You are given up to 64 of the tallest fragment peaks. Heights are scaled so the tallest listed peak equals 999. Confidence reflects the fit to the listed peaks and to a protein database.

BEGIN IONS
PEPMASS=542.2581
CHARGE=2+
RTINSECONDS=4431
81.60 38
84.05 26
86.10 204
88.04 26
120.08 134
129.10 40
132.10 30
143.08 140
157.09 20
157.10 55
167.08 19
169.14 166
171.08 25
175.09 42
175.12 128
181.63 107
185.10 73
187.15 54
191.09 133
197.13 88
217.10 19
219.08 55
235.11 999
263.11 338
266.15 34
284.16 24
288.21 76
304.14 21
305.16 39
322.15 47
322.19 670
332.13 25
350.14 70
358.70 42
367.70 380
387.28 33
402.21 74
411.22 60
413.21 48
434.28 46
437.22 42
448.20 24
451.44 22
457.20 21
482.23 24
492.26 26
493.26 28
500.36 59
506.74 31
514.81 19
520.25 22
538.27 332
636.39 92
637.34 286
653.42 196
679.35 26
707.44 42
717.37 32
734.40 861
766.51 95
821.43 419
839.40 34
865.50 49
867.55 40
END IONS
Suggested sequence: DFSPVTDFR [0.99]
Modifications: none; Formula: C49H70N12O16; Monoisotopic mass: 1082.5033 Da; Error: -1.5 ppm; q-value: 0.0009; Peptide ends: one end was not made by the enzyme; Residues whose order the peaks leave open: D1-F2
Annotated peaks:
m/z 88.04: a1
m/z 120.08: imm. F
m/z 157.10: internal SP-CO
m/z 167.08: internal SP-H2O
m/z 169.14: internal PV-CO
m/z 175.12: y1
m/z 185.10: internal SP
m/z 197.13: internal PV
m/z 235.11: a2
m/z 263.11: b2
m/z 266.15: internal SPV-H2O
m/z 284.16: internal SPV
m/z 305.16: y2-NH3
m/z 322.15: a3
m/z 322.19: y2
m/z 332.13: b3-H2O
m/z 350.14: b3
m/z 358.70: y6-H2O++
m/z 367.70: y6++
m/z 402.21: y7-H2O++
m/z 411.22: y7++
m/z 413.21: internal PVTD
m/z 437.22: y3
m/z 538.27: y4
m/z 637.34: y5
m/z 717.37: y6-NH3
m/z 734.40: y6
m/z 821.43: y7

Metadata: The sample originates from Arabidopsis thaliana. The sample: genotype: DCS1 overexpression (YFP tag); treatment: immunoprecipitation bait DCS1 (YFP tag). The sample was digested using trypsin. Recorded with HCD fragmentation (instrument: Orbitrap Fusion).